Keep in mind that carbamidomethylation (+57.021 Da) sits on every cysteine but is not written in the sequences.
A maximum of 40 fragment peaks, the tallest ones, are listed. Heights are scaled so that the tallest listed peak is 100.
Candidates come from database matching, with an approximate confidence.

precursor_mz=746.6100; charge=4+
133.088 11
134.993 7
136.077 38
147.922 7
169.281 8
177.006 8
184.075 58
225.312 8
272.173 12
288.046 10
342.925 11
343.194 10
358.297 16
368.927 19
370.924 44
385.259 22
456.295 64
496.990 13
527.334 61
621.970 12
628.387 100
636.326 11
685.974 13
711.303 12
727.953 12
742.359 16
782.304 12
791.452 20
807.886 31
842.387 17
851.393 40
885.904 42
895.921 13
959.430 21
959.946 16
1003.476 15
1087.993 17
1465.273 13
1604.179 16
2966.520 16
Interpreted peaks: 272.173: y_2, 385.259: y_3, 456.295: y_4, 527.334: y_5, 628.387: y_6, 791.452: y_7, 807.886: b_13^2, 851.393: b_14^2, 959.430: b_16^2, 842.387: b_14-18^2, 885.904: b_15-18^2, 1087.993: b_19-18^2, 742.359: precursor-17^4, 136.077: imm. Y
Best candidate: KQQENIYSHLDEESSESSTYTAALPR [high]
Error: +8.9 ppm | Share of listed intensity explained: 56% | Taxon: Homo sapiens | Precursor neutral mass: 2982.411 Da | Residues the ladder does not order: K1-E13, S15-E16, S17-T19, P25-R26

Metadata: Biological source: Homo sapiens. Enzymatic digestion was performed using trypsin. These are HCD spectra.